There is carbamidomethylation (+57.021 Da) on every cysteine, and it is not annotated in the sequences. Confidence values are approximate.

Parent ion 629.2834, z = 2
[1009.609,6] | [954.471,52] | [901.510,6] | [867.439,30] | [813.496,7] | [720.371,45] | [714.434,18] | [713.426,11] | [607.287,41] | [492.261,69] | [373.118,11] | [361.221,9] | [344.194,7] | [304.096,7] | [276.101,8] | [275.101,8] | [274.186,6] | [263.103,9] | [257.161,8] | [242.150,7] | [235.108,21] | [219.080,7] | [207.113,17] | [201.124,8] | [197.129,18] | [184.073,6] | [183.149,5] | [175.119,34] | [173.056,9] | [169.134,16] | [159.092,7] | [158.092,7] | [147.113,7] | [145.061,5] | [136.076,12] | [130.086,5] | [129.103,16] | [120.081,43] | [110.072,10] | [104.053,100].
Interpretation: DGMSFLDMSVR, probability 0.99
Molecular formula: C52H84N14O18S2
Calculated monoisotopic mass: 1256.5529 Da
Explained intensity: 74%
Cleavages seen: 9 of 10
Source protein: UTP--glucose-1-phosphate uridylyltransferase (NCU02797, Q7SEL5)
Species: Neurospora crassa
Precursor neutral mass: 1256.552 Da
Assignments: imm(M) 104.05, imm(F) 120.08, a2 145.06, y1-NH3 158.09, b2 173.06, y1 175.12, internal SF-CO 207.11, internal MS 219.08, internal SF 235.11, y2-NH3 257.16, y2 274.19, a3 276.10, b3 304.10, y3-NH3 344.19, y3 361.22, b4-H2O 373.12, y4 492.26, y5 607.29, y6 720.37, y7 867.44, y8 954.47

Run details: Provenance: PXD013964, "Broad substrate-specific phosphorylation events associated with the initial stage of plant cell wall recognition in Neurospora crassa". Organism: Neurospora crassa. The sample: strain: FGSC 2489; genotype: wild type; medium: Vogel's salts, pre-grown on 2% sucrose; treatment: D-galacturonic acid + L-rhamnose; dose: 1 mM each; time: 2 minute. Protease for the digest: trypsin. The instrument in this experiment was Q Exactive.